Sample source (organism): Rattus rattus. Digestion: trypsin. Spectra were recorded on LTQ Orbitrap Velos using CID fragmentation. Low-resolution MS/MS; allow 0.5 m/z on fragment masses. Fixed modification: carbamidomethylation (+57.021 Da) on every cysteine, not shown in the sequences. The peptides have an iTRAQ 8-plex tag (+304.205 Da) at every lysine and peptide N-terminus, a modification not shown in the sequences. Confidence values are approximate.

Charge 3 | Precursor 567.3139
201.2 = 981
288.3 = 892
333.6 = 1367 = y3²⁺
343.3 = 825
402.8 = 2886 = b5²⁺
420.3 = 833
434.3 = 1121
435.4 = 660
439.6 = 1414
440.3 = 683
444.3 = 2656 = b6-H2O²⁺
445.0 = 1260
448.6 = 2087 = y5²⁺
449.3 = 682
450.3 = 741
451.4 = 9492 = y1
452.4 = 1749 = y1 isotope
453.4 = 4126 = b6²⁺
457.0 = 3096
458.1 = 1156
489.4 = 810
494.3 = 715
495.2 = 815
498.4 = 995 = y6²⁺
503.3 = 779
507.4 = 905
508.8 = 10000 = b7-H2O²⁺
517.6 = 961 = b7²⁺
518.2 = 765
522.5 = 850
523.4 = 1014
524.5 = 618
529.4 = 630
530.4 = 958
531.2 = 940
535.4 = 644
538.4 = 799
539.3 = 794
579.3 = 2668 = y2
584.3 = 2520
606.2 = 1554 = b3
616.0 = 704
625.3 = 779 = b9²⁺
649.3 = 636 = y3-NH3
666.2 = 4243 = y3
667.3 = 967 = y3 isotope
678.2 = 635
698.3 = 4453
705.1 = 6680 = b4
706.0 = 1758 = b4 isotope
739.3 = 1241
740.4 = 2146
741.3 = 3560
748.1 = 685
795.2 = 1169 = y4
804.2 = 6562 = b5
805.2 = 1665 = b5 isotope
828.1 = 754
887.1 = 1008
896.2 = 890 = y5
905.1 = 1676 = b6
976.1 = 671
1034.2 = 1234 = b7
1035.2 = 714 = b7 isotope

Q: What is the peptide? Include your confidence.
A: DGEVVTESQK
Conf.: very strong

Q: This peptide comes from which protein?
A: Peripherin (Prph, Q496Z5, Rattus norvegicus), residues 444 to 453.